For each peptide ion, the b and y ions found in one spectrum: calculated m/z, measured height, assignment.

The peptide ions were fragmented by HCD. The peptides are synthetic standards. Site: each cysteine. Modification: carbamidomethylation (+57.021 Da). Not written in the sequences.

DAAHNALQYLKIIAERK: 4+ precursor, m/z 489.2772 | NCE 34
147.113=900 y1
152.111=300 y2^2+
187.071=1400 b2
252.150=300 y4^2+
255.109=200 b5^2+
290.627=1100 b6^2+
303.214=800 y2
308.692=300 y5^2+
347.169=400 b7^2+
365.235=700 y6^2+
378.573=400 y9^3+
395.167=1000 b4
411.199=400 b8^2+
429.282=2800 y7^2+
432.257=1200 y3
485.824=1899 y8^2+
492.730=200 b9^2+
503.294=5898 y4
509.210=2600 b5
566.333=1300 y14^3+
567.356=5000 y9^2+
580.247=9999 b6
590.012=1700 y15^3+
603.332=100 b16^3+
613.691=700 y16^3+
616.378=6401 y5
631.385=4099 y10^2+
669.862=600 b12^2+
687.927=800 y11^2+
693.331=2500 b7
723.446=400 y12^2+
729.462=5297 y6
780.467=1100 y13^2+
821.390=800 b8
857.557=2099 y7
970.641=800 y8
984.453=400 b9
1097.537=400 b10
1133.704=200 y9

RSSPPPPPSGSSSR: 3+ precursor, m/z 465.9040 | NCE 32
175.119=300 y1
214.616=9999 b4^2+
244.140=200 b2
263.143=6801 b5^2+
311.669=1400 b6^2+
331.172=4599 b3
339.164=400 y7^2+
360.195=600 b7^2+
387.691=1100 y8^2+
428.225=2800 b4
436.215=500 y4
484.743=100 y10^2+
493.237=500 y5
525.278=500 b5
580.269=1300 y6
622.331=500 b6
677.321=9198 y7
774.374=5497 y8
871.427=900 y9

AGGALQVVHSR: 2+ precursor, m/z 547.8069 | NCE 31
175.119=9999 y1
498.278=5000 y4
597.347=9999 y5
725.405=9999 y6

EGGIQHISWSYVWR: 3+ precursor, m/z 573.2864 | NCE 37
175.119=7001 y1
187.071=400 b2
230.637=300 y3^2+
244.093=500 b3
312.169=1200 y4^2+
361.198=8500 y2
460.267=9999 y3
617.312=400 y9^2+
622.294=600 b6
623.330=7997 y4
710.362=9701 y5
735.378=200 b7
822.410=200 b8
896.441=2099 y6
983.473=3701 y7
1096.557=1600 y8
1233.616=400 y9

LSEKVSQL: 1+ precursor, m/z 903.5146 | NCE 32
201.123=900 b2
330.166=1500 b3
458.261=3899 b4
557.329=9999 b5
574.356=1800 y5
644.361=3701 b6
772.420=1800 b7
790.430=800 y7

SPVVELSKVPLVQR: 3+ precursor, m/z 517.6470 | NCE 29
175.119=1100 y1
185.092=1300 b2
284.160=1200 b3
306.695=4199 y5^2+
383.229=400 b4
402.246=1000 y3
420.745=400 b8^2+
512.271=500 b5
515.330=1200 y4
520.335=600 y9^2+
584.856=1700 y10^2+
612.383=9999 y5
625.356=1000 b6
634.390=3300 y11^2+
683.924=2900 y12^2+
711.451=1300 y6
839.546=500 y7
926.578=900 y8
939.551=700 b9

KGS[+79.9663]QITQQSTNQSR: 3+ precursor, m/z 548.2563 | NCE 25
175.119=300 y1
186.124=600 b2
262.151=1100 y2
303.154=500 y5^2+
346.670=500 y6^2+
348.160=2199 b6^2+
390.210=1000 y3
410.699=800 y7^2+
412.189=1000 b7^2+
474.728=500 y8^2+
476.218=1800 b8^2+
481.181=400 b4
504.252=4299 y4
519.734=1100 b9^2+
525.252=500 y9^2+
594.265=5400 b5
605.300=5698 y5
691.309=300 b12^2+
692.332=9999 y6
695.312=2600 b6
820.391=5000 y7
823.371=3300 b7
948.449=600 y8
951.430=1000 b8
1038.462=400 b9

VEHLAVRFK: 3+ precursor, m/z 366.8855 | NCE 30
147.113=900 y1
229.118=800 b2
294.181=400 y2
310.698=900 y5^2+
325.187=200 b6^2+
366.177=800 b3
367.240=1100 y6^2+
435.769=3798 y7^2+
450.282=1100 y3
500.290=1100 y8^2+
549.351=3501 y4
620.388=9999 y5
733.472=7001 y6

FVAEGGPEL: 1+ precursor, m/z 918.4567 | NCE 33
247.144=3501 b2
261.145=600 y2
318.181=1999 b3
358.197=9999 y3
415.219=2099 y4
447.224=300 b4
472.240=1400 y5
504.245=200 b5
561.267=400 b6
601.283=500 y6
658.320=100 b7
672.320=700 y7
787.362=300 b8

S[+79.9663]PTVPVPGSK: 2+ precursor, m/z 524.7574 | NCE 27
147.113=500 y1
234.145=200 y2
265.058=600 b2
291.166=200 y3
292.674=600 y6^2+
366.106=300 b3
388.219=4199 y4
441.258=200 y9^2+
465.174=200 b4
487.287=100 y5
584.340=9999 y6
661.296=200 b6
683.409=1700 y7
784.456=400 y8

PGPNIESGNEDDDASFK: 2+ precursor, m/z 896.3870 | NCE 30
147.113=3701 y1
155.081=2199 b2
252.134=400 b3
294.181=4799 y2
366.177=5898 b4
381.213=4499 y3
452.250=6601 y4
479.261=6899 b5
567.277=3899 y5
608.304=3798 b6
682.304=3100 y6
695.336=1300 b7
752.357=300 b8
797.331=2300 y7
819.350=6401 y15^2+
847.861=2300 y16^2+
866.400=800 b9
926.374=1700 y8
995.443=800 b10
1040.417=1500 y9
1097.438=4599 y10
1110.470=1000 b11
1184.470=9999 y11
1225.497=1200 b12
1313.513=8398 y12
1340.524=1400 b13
1426.597=2600 y13
1498.593=500 b15
1540.640=800 y14

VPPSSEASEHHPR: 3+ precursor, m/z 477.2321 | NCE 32
175.119=400 y1
197.128=1500 b2
205.119=300 y3^2+
272.172=3100 y2
273.648=600 y4^2+
381.686=200 y6^2+
409.231=1999 y3
417.204=500 y7^2+
481.726=200 y8^2+
525.242=1400 y9^2+
546.290=1300 y4
568.758=2500 y10^2+
617.284=9999 y11^2+
665.810=1600 y12^2+
675.332=400 y5
762.364=1100 y6
833.401=1100 y7
1049.476=900 y9
1136.508=1200 y10